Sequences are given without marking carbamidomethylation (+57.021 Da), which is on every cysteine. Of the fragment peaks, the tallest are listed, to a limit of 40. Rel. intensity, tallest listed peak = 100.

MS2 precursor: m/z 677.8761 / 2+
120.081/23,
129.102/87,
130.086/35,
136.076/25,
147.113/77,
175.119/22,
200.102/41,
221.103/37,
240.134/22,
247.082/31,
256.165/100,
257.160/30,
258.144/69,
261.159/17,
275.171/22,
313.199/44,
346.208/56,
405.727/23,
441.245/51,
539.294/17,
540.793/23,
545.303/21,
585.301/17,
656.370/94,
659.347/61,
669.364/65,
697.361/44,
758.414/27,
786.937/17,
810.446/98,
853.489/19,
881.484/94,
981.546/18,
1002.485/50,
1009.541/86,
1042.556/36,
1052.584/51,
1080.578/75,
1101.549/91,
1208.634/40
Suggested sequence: [+43.0058]-LRPESALAQAQK 0.75; or something else 0.25
Interpreted peaks: y1 147.113, y2 275.171, y3 346.208, y5 545.303, y10 1042.556, b2 313.199, b4 539.294, b6 697.361, b7 810.446, b7²⁺ 405.727, b8 881.484, b8²⁺ 441.245, b9 1009.541, b10 1080.578, b10²⁺ 540.793, b11 1208.634, y1-NH3 130.086, y2-H2O 257.160, y2-NH3 258.144, a1 129.102, a8 853.489, a9 981.546, a10 1052.584, p-NH3²⁺ 669.364, internal AQ 200.102, internal ALA 256.165

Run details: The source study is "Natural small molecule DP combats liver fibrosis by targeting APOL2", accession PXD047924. Organism of origin: Homo sapiens. Conditions of this sample: strain: LX-2; material: hepatic stellate cells (live-cell labeling); comparison: 10 µM DP-PT probe versus no-probe control. Proteolytic enzyme: trypsin. Acquisition: HCD on Q Exactive.